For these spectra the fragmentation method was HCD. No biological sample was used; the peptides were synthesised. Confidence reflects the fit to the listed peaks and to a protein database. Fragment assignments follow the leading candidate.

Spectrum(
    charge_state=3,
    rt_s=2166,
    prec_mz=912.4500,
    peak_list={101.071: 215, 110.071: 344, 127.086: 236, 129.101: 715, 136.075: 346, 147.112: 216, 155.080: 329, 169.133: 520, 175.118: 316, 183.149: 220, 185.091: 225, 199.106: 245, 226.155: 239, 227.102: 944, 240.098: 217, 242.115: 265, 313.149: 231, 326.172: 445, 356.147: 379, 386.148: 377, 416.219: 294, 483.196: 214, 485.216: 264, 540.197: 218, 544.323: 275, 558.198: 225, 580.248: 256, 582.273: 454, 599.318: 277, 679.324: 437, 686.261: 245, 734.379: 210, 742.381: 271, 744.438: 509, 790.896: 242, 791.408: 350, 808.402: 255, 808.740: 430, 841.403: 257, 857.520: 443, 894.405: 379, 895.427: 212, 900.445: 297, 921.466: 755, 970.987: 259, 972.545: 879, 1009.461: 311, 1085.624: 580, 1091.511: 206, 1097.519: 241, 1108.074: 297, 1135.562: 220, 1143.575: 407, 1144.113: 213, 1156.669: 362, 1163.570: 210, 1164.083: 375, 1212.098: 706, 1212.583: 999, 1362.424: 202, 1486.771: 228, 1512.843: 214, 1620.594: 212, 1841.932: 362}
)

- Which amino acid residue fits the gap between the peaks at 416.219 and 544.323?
  The match is lysine (K): gap 128.104, residue mass 128.095.

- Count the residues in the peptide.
  Residues: 26.

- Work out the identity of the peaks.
  101.071 [Imm-Q] | 175.118 [y1] | 242.115 [int(SGP)] | 313.149 [b4] | 326.172 [int(VPE)] | 356.147 [int(PEE)] | 386.148 [int(PC(+57.02)Q)] | 416.219 [y4] | 485.216 [int(PC(+57.02)QV)] | 544.323 [y5] | 582.273 [int(PPC(+57.02)QV)] | 679.324 [int(PPPC(+57.02)QV)] | 686.261 [int(PEESDQ)] | 744.438 [y7] | 857.520 [y8] | 894.405 [b9] | 921.466 [y17++] | 970.987 [y18++] | 972.545 [y9] | 1085.624 [y10] | 1156.669 [y11] | 1163.570 [y21++] | 1212.098 [y22++] | 1486.771 [y14] | 1841.932 [y17]

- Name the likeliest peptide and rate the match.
  ASGPPPC(+57.02)QVPEESDQALDLSLKSGPR
ID confidence: firm, 99%
Not ruled out: n/a

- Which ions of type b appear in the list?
  b4 and b9.

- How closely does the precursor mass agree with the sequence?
  Calculation gives m/z 912.4483, hence an error of +1.8 ppm.

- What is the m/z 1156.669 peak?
  The peak at m/z 1156.669 is assigned to y11, which represents the last 11 residues (ALDLSLKSGPR), charge 1+.

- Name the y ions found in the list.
  y1, y4, y5, y7, y8, y9, y10, y11, y14, y17, y18, y21 and y22.